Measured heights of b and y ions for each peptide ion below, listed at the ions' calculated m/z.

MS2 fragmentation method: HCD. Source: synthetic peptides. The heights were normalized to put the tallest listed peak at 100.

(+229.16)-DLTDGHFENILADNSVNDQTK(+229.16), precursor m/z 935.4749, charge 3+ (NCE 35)
345.197	13	b(1)
376.276	54	y(1)
434.722	82	b(6)++
458.281	9	b(2)
477.323	29	y(2)
508.256	33	b(7)++
572.777	56	b(8)++
605.382	34	y(3)
629.799	100	b(9)++
674.356	53	b(4)
686.341	32	b(10)++
720.409	22	y(4)
731.377	89	b(5)
742.883	5	b(11)++
834.452	32	y(5)
868.436	37	b(6)
933.520	13	y(6)
1020.552	12	y(7)
1134.595	18	y(8)
1144.547	4	b(8)
1249.622	14	y(9)
1258.590	9	b(9)
1320.659	20	y(10)
1371.674	8	b(10)
1433.743	12	y(11)

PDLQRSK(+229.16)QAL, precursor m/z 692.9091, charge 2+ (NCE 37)
213.087	16	b(2)
326.171	5	b(3)
454.230	2	b(4)
466.298	3	y(6)++
527.814	4	b(7)++
530.327	11	y(7)++
586.869	100	y(8)++
591.843	7	b(8)++
610.331	4	b(5)
627.362	7	b(9)++
644.383	4	y(9)++
688.456	4	y(4)
775.488	12	y(5)

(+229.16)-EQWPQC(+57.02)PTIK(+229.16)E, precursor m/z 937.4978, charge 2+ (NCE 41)
359.213	84	b(1)
487.271	100	b(2)
505.318	28	y(2)
618.402	10	y(3)
673.351	24	b(3)
719.450	4	y(4)
770.403	2	b(4)
816.503	21	y(5)
898.462	5	b(5)
976.534	6	y(6)
1058.493	2	b(6)
1201.645	5	y(8)

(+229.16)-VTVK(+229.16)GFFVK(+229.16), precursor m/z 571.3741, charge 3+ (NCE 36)
329.239	46	b(1)
376.276	49	y(1)
430.286	18	b(2)
443.810	30	b(4)++
472.321	21	b(5)++
475.344	26	y(2)
529.355	17	b(3)
545.855	37	b(6)++
592.384	32	y(6)++
619.389	41	b(7)++
622.413	35	y(3)
641.918	22	y(7)++
668.923	31	b(8)++
692.442	100	y(8)++
769.481	28	y(4)
826.502	46	y(5)
886.613	2	b(4)
943.634	2	b(5)
1090.703	4	b(6)
1183.760	5	y(6)
1237.771	3	b(7)
1336.839	4	b(8)